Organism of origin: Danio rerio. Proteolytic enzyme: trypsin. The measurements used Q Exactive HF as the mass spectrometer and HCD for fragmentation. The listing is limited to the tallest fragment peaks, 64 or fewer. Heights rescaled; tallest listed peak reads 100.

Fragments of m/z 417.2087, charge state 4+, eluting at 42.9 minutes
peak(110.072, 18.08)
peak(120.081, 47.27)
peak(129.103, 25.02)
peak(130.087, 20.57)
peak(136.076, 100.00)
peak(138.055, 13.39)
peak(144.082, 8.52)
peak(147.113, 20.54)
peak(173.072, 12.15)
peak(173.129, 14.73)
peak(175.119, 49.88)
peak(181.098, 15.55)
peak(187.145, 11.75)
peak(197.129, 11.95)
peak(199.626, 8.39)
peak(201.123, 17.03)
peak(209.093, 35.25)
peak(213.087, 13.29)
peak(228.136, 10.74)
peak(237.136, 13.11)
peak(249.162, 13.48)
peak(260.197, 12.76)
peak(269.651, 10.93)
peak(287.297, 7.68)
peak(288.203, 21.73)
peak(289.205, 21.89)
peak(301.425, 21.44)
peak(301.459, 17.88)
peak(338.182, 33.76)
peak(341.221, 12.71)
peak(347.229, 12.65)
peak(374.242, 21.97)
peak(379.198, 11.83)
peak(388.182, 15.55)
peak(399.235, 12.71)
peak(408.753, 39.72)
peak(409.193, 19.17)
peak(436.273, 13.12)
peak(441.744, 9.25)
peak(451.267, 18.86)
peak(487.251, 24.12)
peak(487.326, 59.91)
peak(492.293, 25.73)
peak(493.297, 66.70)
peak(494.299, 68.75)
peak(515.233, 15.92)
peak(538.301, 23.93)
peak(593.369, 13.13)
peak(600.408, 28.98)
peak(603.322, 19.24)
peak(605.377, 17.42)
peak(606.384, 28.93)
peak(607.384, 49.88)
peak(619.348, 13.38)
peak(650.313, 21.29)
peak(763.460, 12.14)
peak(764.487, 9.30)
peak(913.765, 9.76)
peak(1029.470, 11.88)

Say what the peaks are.
y1 +R = 175.119, y2 +Y = 338.182, y3 +L = 451.267, y4 +S = 538.301, y4 2+ = 269.651, b2 +VH = 237.136, b7 2+ = 409.193, b9 +PD = 1029.470, b9 2+ = 515.233, y5-H2O = 619.348, imm H = 110.072, imm Y = 136.076

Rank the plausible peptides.
VHWEHGAPDVSLYR, 99%
Probable second peptide in the scan: KSDGVYIINLK [z=3] - y1 = 147.113, y2 = 260.197, y3 = 374.242, b4 = 388.182, b5 = 487.251, y4 = 487.326, y5 = 600.408, b6 = 650.313